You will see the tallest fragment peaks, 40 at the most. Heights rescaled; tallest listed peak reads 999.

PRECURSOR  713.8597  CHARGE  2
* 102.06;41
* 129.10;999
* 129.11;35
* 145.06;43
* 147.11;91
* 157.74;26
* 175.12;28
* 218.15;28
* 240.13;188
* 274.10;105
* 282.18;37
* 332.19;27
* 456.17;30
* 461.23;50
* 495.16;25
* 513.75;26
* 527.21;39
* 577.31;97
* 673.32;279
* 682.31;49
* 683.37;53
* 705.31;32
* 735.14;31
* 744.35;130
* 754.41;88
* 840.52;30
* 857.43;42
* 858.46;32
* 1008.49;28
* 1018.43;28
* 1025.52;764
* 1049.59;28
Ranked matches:
1) SGEKPALAPDENAK (prob. 0.99)
Molecular formula: C60H99N17O23 | Mass error: -3.6 ppm | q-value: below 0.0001 | Source protein: Aconitase (Pden_4567, A1BAT6) | Measured neutral mass: 1425.705 Da | Stretches of unproven order: S1-G2, P5-A6, P9-D10
Annotation:
- imm(E), 102.06
- y1-H2O, 129.10
- b2, 145.06
- y1, 147.11
- y2, 218.15
- b3, 274.10
- PAL internal, 282.18
- y3, 332.19
- PDEN internal, 456.17
- y4, 461.23
- PDENA internal, 527.21
- y11^2+, 577.31
- y6, 673.32
- b7, 683.37
- y7, 744.35
- b8, 754.41
- y8, 857.43
- y10-NH3, 1008.49
- y10, 1025.52

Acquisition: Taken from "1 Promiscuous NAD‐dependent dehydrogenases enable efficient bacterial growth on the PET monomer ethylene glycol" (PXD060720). The sample derives from Paracoccus denitrificans SD1. Conditions of this sample: material: cells. The digesting enzyme was trypsin. These are HCD spectra acquired on Orbitrap Exploris 480.